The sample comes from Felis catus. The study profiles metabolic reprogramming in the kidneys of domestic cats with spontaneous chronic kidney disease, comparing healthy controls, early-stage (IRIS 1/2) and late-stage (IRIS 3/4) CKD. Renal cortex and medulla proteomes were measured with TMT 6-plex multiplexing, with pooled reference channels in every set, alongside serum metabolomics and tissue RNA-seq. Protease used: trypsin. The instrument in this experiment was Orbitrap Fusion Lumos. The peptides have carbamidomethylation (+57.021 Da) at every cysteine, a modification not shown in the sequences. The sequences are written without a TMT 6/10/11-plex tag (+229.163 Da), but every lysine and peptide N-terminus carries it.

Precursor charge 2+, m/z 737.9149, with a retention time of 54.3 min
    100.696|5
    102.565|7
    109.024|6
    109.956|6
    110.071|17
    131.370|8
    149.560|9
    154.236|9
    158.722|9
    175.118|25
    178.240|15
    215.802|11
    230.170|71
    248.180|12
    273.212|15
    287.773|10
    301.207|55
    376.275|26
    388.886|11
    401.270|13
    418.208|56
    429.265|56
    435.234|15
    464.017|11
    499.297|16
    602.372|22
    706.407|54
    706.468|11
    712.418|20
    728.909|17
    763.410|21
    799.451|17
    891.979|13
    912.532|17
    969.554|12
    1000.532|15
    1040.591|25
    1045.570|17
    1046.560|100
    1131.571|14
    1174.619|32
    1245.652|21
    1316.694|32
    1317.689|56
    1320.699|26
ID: AQPSVSLGAPYR
P(correct): 0.99
Modified residues: only the fixed ones; Chemical formula: C63[13C]4H108N17[15N]O19; Calculated mass: 1473.8143 Da; Precursor error: +0.7 ppm; Explained intensity: 55%; Bonds covered: 8 of 11; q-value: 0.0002; Protein: RRM domain-containing protein (RBM14, A0ABI8ARP5); Protein's organism: Felis catus; Observed mass: 1473.815 Da; Order taken from the database: P3-V5, P10-Y11
What each peak is: {"y10+": 1046.56, "tag ion": 230.17, "b2+": 429.27, "y3-NH3+": 418.21, "b1+": 301.21, "y11+": 1174.62, "b9+": 1040.59, "y1+": 175.12, "y7+": 763.41, "b5+": 712.42, "b6+": 799.45, "prec-H2O++": 728.91, "b7+": 912.53, "a1+": 273.21, "y3+": 435.23, "a2+": 401.27, "b8+": 969.55}